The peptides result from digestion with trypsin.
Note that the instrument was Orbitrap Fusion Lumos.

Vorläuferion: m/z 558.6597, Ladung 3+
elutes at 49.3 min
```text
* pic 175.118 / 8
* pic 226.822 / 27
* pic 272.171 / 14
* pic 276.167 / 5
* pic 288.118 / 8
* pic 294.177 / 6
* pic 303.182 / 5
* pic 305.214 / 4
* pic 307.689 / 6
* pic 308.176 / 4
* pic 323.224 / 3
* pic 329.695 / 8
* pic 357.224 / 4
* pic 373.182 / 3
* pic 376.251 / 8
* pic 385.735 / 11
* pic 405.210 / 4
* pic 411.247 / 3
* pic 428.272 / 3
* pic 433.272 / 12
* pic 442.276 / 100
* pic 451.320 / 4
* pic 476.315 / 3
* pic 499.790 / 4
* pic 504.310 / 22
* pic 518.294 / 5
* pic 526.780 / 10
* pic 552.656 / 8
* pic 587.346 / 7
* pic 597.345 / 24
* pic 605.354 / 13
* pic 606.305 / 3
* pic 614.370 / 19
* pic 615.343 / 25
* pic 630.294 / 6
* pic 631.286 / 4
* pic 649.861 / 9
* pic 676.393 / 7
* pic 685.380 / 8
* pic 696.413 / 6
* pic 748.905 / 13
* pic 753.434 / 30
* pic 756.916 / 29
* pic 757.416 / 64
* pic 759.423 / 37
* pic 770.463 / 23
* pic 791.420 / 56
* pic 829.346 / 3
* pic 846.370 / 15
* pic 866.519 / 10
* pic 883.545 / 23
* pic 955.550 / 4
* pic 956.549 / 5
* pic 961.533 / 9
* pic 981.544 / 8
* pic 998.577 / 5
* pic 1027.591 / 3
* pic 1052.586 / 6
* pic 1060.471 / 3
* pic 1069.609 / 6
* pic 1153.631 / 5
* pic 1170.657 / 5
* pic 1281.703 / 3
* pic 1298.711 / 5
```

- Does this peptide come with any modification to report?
  Yes. Modification(s): a TMTpro tag on the N-terminus.

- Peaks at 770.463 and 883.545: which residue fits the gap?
  The residue mass of leucine or isoleucine (L/I) is 113.084, which matches the gap of 113.082.

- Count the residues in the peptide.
  Residue count: 14.

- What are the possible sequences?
  [+304.2071]-AGATADLGVSVRPR
Certainty: 0.99

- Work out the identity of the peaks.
  175.118 y1
272.171 y2
428.272 y3
614.370 y5
307.689 y5++
357.224 y6++
770.463 y7
385.735 y7++
883.545 y8
442.276 y8++
998.577 y9
499.790 y9++
1069.609 y10
1170.657 y11
1298.711 y13
649.861 y13++
376.251 b1
433.272 b2
504.310 b3
605.354 b4
676.393 b5
791.420 b6
961.533 b8
411.247 y3-NH3
597.345 y5-NH3
696.413 y6-NH3
753.434 y7-NH3
866.519 y8-NH3
981.544 y9-NH3
1052.586 y10-NH3
1153.631 y11-NH3
587.346 b4-H2O
476.315 a3
552.656 precursor-H2O+++
288.118 TAD internal
305.214 intact tag

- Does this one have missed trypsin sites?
  None.

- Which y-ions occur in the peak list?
  y1, y2, y3, y5, y6, y7, y8, y9, y10, y11 and y13.

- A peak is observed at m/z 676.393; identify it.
  The peak at m/z 676.393 is assigned to b5, which represents the first 5 residues (AGATA), charge 1+.